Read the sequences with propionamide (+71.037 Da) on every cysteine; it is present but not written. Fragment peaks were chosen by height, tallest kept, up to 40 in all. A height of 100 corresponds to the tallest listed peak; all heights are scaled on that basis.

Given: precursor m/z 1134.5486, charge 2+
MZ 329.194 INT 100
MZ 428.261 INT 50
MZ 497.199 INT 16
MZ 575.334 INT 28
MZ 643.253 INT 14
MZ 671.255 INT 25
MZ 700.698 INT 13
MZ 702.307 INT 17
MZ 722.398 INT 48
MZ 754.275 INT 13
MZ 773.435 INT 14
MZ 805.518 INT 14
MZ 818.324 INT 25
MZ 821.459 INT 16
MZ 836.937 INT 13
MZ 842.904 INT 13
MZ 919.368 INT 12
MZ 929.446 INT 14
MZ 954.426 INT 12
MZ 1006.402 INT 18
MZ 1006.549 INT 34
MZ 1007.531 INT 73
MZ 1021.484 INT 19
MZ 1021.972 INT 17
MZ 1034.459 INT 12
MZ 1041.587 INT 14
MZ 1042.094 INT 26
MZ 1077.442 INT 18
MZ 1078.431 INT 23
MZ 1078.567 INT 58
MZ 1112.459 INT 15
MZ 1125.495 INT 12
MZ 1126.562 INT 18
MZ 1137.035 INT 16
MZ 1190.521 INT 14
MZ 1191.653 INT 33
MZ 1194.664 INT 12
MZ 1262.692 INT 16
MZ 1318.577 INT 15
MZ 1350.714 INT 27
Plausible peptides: {"YDAFCFTSALAGQ[Deamidated]VFFVPGR": "98%"}
Chemical formula: C107H150N24O29S; Theoretical neutral mass: 2267.0721 Da; Precursor mass error: +4.6 ppm; Bonds covered: 14 of 19; Measured neutral mass: 2267.083 Da; Residues the ladder does not order: Y1-F4, P18-R20
Identified fragments: 329.194 [y3], 428.261 [y4], 497.199 [b4], 575.334 [y5], 643.253 [a5], 671.255 [b5], 722.398 [y6], 818.324 [b6], 821.459 [y7], 919.368 [b7], 1006.402 [b8], 1007.531 [y9], 1077.442 [b9], 1078.567 [y10], 1190.521 [b10], 1191.653 [y11], 1262.692 [y12], 1318.577 [b12]

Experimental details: Material from Homo sapiens was analysed. Protease used: trypsin. Instrument = timsTOF Pro.